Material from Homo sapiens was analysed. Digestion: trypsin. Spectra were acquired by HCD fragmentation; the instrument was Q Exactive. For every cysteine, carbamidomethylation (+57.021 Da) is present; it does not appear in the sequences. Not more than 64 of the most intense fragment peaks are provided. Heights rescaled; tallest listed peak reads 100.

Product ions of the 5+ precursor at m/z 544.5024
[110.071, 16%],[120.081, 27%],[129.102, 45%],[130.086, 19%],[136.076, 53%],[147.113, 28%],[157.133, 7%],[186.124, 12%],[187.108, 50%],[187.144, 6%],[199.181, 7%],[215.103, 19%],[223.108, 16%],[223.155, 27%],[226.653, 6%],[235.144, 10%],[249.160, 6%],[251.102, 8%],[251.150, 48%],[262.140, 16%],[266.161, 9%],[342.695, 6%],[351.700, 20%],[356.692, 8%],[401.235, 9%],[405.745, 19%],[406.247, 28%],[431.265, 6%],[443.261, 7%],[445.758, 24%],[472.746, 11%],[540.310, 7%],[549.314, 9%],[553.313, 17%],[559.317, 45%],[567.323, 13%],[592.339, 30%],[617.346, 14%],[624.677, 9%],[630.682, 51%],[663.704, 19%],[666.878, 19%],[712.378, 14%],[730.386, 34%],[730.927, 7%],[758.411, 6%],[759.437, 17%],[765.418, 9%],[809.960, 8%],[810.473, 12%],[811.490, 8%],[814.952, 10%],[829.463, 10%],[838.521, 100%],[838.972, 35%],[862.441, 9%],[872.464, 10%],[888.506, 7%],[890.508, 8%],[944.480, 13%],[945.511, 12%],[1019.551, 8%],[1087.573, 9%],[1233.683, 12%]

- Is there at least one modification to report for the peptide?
  No, nothing to report.

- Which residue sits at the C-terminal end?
  It is lysine (K).

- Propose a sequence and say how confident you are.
  KHTLSYVDVGTGKVTLEYRPVIDK (high, 99%)

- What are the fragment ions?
  136.076: Y immonium, 630.682: y17^3, 187.108: int. VD-28, 559.317: y15^3, 129.102: y1-18, 730.386: b6, 592.339: y16^3, 147.113: y1, 445.758: y7^2, 130.086: y1-17, 215.103: int. VD, 663.704: y18^3, 666.878: y11^2, 759.437: y13^2, 223.108: int. SY-28, 262.140: y2, 110.071: H immonium, 617.346: y10^2, 712.378: b6-18, 567.323: b5, 944.480: b8, 1233.683: y10, 186.124: int. GK, 945.511: y17^2, 472.746: b8^2, 829.463: b7, 266.161: b2, 549.314: b5-18, 809.960: y14^2, 890.508: y7, 356.692: b6-18^2, 251.102: int. SY, 1019.551: y8, 730.927: y12^2, 540.310: y14^3

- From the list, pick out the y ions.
  y1, y2, y7, y8, y10, y11, y12, y13, y14, y15, y16, y17 and y18.

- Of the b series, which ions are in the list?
  b2, b5, b6, b7 and b8.

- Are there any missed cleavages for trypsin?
  Total missed: 2 (after K1 and K13).